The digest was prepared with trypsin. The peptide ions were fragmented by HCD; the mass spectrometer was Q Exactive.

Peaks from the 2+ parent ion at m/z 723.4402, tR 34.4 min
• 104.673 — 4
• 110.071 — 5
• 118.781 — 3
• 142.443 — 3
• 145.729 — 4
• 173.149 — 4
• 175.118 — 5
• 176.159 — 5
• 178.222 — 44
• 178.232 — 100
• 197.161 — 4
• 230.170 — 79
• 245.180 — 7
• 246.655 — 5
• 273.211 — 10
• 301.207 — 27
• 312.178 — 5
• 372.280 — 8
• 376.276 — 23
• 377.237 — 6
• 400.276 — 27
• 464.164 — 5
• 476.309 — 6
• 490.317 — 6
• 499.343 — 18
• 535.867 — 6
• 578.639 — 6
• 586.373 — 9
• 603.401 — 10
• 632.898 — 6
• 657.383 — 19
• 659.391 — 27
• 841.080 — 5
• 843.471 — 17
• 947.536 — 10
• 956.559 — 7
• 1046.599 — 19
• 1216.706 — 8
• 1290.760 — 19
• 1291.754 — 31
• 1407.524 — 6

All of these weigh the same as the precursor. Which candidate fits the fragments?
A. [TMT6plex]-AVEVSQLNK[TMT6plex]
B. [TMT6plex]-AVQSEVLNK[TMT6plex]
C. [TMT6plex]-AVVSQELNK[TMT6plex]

Best fit: C
The counts of b and y ions that match are 8 for A, 8 for B and 11 for C.

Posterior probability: 99%
Fragment annotation: cleaved tag = 230.170; a1 = 273.211; b1 = 301.207; a2 = 372.280; y1 = 376.276; b2 = 400.276; y2 = 490.317; b3 = 499.343; b4 = 586.373; y3 = 603.401; b6 = 843.471; y6 = 947.536; b7 = 956.559; y7 = 1046.599